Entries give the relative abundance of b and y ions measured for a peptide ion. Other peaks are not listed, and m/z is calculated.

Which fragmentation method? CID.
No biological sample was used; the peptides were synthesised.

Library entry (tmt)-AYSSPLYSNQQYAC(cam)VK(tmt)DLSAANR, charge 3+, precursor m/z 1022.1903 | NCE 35
301.207 (29) "b1"
431.236 (29) "y4"
464.271 (88) "b2"
518.268 (59) "y5"
551.303 (59) "b3"
552.322 (29) "y8²⁺"
601.856 (29) "y9²⁺"
631.352 (543) "y6"
638.335 (162) "b4"
681.872 (44) "y10²⁺"
717.390 (73) "y11²⁺"
735.387 (29) "b5"
746.379 (59) "y7"
798.922 (103) "y12²⁺"
848.472 (191) "b6"
862.951 (73) "y13²⁺"
926.980 (103) "y14²⁺"
984.002 (132) "y15²⁺"
1011.535 (88) "b7"
1098.567 (73) "b8"
1103.637 (73) "y8"
1109.050 (118) "y17²⁺"
1160.096 (103) "b16²⁺"
1165.592 (44) "y18²⁺"
1202.705 (29) "y9"
1212.610 (44) "b9"
1214.118 (411) "y19²⁺"
1217.609 (999) "b17²⁺"
1257.634 (132) "y20²⁺"
1274.151 (132) "b18²⁺"
1301.150 (250) "y21²⁺"
1317.667 (118) "b19²⁺"
1340.668 (44) "b10"
1353.186 (103) "b20²⁺"
1362.736 (73) "y10"
1382.682 (309) "y22²⁺"
1388.704 (59) "b21²⁺"
1433.773 (118) "y11"
1445.726 (235) "b22²⁺"
1468.727 (59) "b11"
1596.837 (103) "y12"
1631.790 (15) "b12"
1702.827 (44) "b13"
1724.895 (15) "y13"

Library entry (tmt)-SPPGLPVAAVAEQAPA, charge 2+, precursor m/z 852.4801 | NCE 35
258.145 (285) "y3"
317.202 (285) "b1"
414.255 (143) "b2"
515.246 (143) "y5"
586.283 (856) "y6"
681.413 (428) "b5"
685.352 (428) "y7"
756.389 (856) "y8"
778.466 (285) "b6"
827.426 (285) "y9"
948.572 (285) "b8"
1019.609 (285) "b9"
1023.547 (285) "y11"
1118.677 (285) "b10"
1189.714 (428) "b11"
1193.652 (143) "y13"
1318.757 (143) "b12"
1387.758 (428) "y15"
1446.815 (999) "b13"
1517.853 (999) "b14"

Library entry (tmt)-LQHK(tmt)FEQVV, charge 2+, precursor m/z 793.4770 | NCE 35
343.254 (110) "b1"
471.313 (140) "b2"
483.318 (140) "b4²⁺"
556.853 (120) "b5²⁺"
558.324 (10) "y7²⁺"
608.372 (80) "b3"
621.324 (460) "y5"
622.353 (280) "y8²⁺"
685.403 (999) "b7²⁺"
734.937 (919) "b8²⁺"
965.630 (40) "b4"
978.582 (140) "y6"
1112.698 (30) "b5"
1115.641 (150) "y7"
1241.741 (50) "b6"
1243.700 (80) "y8"

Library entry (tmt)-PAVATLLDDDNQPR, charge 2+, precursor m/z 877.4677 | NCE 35
272.172 (60) "y2"
398.260 (350) "b2"
400.230 (40) "y3"
497.328 (609) "b3"
514.273 (989) "y4"
568.366 (350) "b4"
593.789 (10) "y10²⁺"
629.300 (759) "y5"
669.413 (360) "b5"
714.360 (40) "y13²⁺"
744.327 (999) "y6"
782.497 (340) "b6"
859.354 (360) "y7"
895.581 (240) "b7"
972.438 (340) "y8"
1010.608 (859) "b8"
1085.522 (210) "y9"
1125.635 (559) "b9"
1186.570 (470) "y10"
1240.662 (729) "b10"
1257.607 (619) "y11"
1354.705 (80) "b11"
1356.675 (190) "y12"
1427.713 (70) "y13"
1482.764 (130) "b12"
1579.817 (60) "b13"

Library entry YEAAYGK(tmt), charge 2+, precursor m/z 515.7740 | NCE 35
293.113 (220) "b2"
334.202 (10) "y4²⁺"
364.150 (210) "b3"
369.721 (90) "y5²⁺"
376.276 (210) "y1"
433.297 (999) "y2"
434.242 (310) "y6²⁺"
435.187 (460) "b4"
596.361 (739) "y3"
598.251 (509) "b5"
655.272 (80) "b6"
667.398 (190) "y4"
738.435 (330) "y5"
867.477 (10) "y6"

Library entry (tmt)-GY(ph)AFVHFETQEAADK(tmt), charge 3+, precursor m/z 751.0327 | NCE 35
287.192 (30) "b1"
376.276 (999) "y1"
445.743 (10) "y6²⁺"
491.303 (210) "y2"
492.731 (340) "b6²⁺"
496.267 (30) "y7²⁺"
530.221 (40) "b2"
560.788 (20) "y8²⁺"
562.340 (320) "y3"
566.265 (160) "b7²⁺"
601.258 (50) "b3"
630.786 (290) "b8²⁺"
633.377 (370) "y4"
634.322 (170) "y9²⁺"
681.310 (100) "b9²⁺"
702.852 (390) "y10²⁺"
745.339 (60) "b10²⁺"
762.419 (170) "y5"
809.861 (549) "b11²⁺"
825.920 (90) "y12²⁺"
845.379 (390) "b12²⁺"
847.395 (320) "b5"
861.438 (20) "y13²⁺"
880.898 (240) "b13²⁺"
890.478 (130) "y6"
938.411 (350) "b14²⁺"
982.953 (20) "y14²⁺"
984.454 (160) "b6"
991.526 (180) "y7"
1120.568 (100) "y8"
1131.523 (40) "b7"
1260.565 (20) "b8"
1267.637 (90) "y9"